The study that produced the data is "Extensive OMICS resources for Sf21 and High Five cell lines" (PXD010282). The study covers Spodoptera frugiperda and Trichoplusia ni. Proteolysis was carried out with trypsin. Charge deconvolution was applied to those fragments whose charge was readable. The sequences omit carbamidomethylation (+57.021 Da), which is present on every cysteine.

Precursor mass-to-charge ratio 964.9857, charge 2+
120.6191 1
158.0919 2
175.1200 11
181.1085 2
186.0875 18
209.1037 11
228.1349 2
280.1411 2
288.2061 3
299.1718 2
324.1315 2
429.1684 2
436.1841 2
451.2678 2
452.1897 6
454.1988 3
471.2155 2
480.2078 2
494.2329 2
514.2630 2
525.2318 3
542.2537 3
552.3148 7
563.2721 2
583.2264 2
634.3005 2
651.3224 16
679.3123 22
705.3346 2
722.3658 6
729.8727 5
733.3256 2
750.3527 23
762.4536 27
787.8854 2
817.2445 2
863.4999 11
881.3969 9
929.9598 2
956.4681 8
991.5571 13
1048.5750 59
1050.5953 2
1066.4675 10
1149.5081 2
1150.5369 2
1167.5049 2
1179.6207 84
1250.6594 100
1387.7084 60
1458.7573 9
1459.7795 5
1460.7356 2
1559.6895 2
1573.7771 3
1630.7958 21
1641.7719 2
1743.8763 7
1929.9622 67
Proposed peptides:
#1 ANIGDAHAMGQTPITYIR (prob. 99%)
Elemental formula: C83H133N25O26S | Theoretical neutral mass: 1927.9574 Da | Precursor mass error: -0.3 ppm | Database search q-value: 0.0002 | Protein match: alanine transaminase (LOC113498369, A0A7E5W0R8) | Protein positions: 116-133 | Measured neutral mass: 1927.957 Da | Residues whose order the peaks leave open: A1-N2, P13-I14
Assignments: a2 = 158.09 | y1 = 175.12 | internal AH-28 = 181.11 | b2 = 186.09 | internal AH = 209.10 | internal NI = 228.13 | internal AHA = 280.14 | y2 = 288.21 | b3 = 299.17 | internal DAH = 324.13 | y3 = 451.27 | b5-17 = 454.20 | b5 = 471.22 | a6 = 514.26 | b6-17 = 525.23 | b6 = 542.25 | y4 = 552.31 | a7 = 651.32 | b7 = 679.31 | y13^2 = 729.87 | b8-17 = 733.33 | b8 = 750.35 | y6 = 762.45 | y7 = 863.50 | b9 = 881.40 | precursor-17^2 = 956.47 | y8 = 991.56 | y9 = 1048.58 | b11 = 1066.47 | b12-18 = 1149.51 | b12 = 1167.50 | y10 = 1179.62 | y11 = 1250.66 | y12 = 1387.71 | y13 = 1458.76 | y14 = 1573.78 | y15 = 1630.80 | b16 = 1641.77 | y16 = 1743.88